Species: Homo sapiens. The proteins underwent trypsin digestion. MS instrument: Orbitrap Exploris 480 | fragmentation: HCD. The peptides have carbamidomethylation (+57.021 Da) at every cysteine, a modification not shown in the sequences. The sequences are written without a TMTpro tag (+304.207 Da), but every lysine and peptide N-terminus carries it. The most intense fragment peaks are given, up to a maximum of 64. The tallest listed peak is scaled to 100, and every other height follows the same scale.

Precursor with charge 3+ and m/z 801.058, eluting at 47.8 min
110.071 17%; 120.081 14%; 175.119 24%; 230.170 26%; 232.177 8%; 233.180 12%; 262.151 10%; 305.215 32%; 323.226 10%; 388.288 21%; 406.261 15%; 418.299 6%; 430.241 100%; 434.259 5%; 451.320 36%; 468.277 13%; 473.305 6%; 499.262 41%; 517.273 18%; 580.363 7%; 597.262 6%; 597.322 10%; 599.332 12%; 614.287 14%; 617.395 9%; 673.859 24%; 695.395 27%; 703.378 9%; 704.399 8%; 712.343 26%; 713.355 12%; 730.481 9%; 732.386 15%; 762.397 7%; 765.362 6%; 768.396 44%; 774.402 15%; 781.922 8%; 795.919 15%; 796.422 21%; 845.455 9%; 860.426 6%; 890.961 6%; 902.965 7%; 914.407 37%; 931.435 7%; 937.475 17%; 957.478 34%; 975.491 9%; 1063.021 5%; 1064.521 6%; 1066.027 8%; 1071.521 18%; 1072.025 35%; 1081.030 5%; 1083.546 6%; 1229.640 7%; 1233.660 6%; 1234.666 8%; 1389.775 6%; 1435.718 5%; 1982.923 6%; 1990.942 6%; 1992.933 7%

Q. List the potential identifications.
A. YEDSDKPFVDS[Phospho]PASR
Match probability: 0.99

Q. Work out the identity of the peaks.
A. 120.081 = Imm-F, 175.119 = y1, 262.151 = y2, 305.215 = tag ion, 430.241 = y4, 468.277 = b1, 499.262 = y5-H3PO4, 597.322 = b2, 614.287 = y6-H3PO4, 673.859 = b6²⁺, 695.395 = y10-H3PO4²⁺, 712.343 = b3, 713.355 = y7-H3PO4, 768.396 = prec-H3PO4³⁺, 795.919 = b8²⁺, 796.422 = y12-H3PO4²⁺, 845.455 = b9²⁺, 860.426 = y8-H3PO4, 902.965 = b10²⁺, 914.407 = b5, 937.475 = b11-H3PO4²⁺, 957.478 = y9-H3PO4, 1389.775 = y10-H3PO4

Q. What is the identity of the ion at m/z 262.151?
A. The m/z 262.151 peak is y2, meaning the last 2 residues (SR), charge 1+.